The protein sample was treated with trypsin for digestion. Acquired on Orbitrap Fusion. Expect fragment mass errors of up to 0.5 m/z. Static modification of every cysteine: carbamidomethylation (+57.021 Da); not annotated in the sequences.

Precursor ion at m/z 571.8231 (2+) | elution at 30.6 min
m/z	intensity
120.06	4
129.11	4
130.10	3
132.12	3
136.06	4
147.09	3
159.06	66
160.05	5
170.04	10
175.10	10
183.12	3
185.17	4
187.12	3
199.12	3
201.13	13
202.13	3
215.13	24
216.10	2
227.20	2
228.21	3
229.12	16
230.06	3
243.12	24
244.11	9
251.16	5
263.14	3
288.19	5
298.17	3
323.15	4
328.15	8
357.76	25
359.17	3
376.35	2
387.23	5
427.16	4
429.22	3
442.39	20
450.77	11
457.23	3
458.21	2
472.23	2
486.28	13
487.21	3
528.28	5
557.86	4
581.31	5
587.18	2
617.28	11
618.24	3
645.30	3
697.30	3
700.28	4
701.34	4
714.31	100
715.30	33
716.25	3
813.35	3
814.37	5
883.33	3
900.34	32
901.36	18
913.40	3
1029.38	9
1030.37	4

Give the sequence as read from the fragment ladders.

Neutral mass 1141.632 Da (precursor m/z 571.8231, 2+).

Beginning at water plus a proton (19.018), read the y ions from the C-terminus:
y1 175.10: +156.08 = R
y2 288.19: +113.09 = L/I
y3 387.23: +99.04 = V
y4 486.28: +99.05 = V
y5 617.28: +131.00 = M
y6 714.31: +97.03 = P
y7 900.34: +186.03 = W
y8 1029.38: +129.04 = E
Between the last y ion and the whole peptide (MH+): 113.26 = L/I

b-ion ladder, read starting at the N-terminus, from a single proton (1.007):
b2 243.12: +242.11 = perhaps E + L/I, or K/Q + N (order unknown)
b3 429.22: +186.10 = W

Matched to IEWPMVVLR, 1141.632 Da calc. The ladders do not distinguish L from I.

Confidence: 99%
Matched peaks: {"175.10": "y_1", "288.19": "y_2", "387.23": "y_3", "486.28": "y_4", "617.28": "y_5", "714.31": "y_6", "357.76": "y_6++", "900.34": "y_7", "450.77": "y_7++", "1029.38": "y_8", "243.12": "b_2", "429.22": "b_3", "697.30": "y_6-NH3", "215.13": "a_2", "159.06": "imm. W", "487.21": "y_4 13C", "618.24": "y_5 13C", "715.30": "y_6 13C", "901.36": "y_7 13C", "1030.37": "y_8 13C"}